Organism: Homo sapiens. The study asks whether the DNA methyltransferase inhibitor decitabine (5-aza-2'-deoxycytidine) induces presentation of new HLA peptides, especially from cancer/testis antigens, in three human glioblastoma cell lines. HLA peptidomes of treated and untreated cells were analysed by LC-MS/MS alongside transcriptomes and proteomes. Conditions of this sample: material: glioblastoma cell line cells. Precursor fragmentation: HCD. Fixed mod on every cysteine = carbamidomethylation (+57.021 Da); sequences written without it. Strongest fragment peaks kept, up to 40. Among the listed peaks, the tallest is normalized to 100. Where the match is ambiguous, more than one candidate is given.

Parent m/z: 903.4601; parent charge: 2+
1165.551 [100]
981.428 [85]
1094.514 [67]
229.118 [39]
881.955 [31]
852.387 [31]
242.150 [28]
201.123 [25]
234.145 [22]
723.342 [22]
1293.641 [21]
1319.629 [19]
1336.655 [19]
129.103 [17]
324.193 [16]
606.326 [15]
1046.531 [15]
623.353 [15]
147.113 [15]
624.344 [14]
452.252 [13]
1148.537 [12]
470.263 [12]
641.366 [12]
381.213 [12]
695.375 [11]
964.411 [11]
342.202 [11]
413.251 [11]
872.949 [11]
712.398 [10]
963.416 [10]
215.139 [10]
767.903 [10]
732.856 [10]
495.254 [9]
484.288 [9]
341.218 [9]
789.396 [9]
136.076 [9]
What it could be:
1. EVLQK(carb)AIEENNNFSK	confident, 99%
Modifications: carbamylation on K5; Monoisotopic mass: 1804.8955 Da; Precursor error: +5.6 ppm; Explained intensity: 88%; Order not fixed by the main ion series: E1-V2
Peaks accounted for: 1165.551 is y10, 981.428 is y8, 1094.514 is y9, 229.118 is b2, 852.387 is y7, 242.150 is int. LQ, 201.123 is a2, 234.145 is y2, 723.342 is y6, 1293.641 is b11-H2O, 1319.629 is y11-NH3, 1336.655 is y11, 129.103 is y1-H2O, 324.193 is b3-H2O, 623.353 is b5-H2O, 147.113 is y1, 624.344 is b5-NH3, 452.252 is b4-H2O, 1148.537 is y10-NH3, 470.263 is b4, 641.366 is b5, 381.213 is y3, 695.375 is b6-NH3, 964.411 is y8-NH3, 342.202 is b3, 413.251 is b7^2, 712.398 is b6, 963.416 is y8-H2O, 732.856 is y12^2, 495.254 is y4, 484.288 is int. LQK(carb)A, 341.218 is int. VLQ, 789.396 is y13^2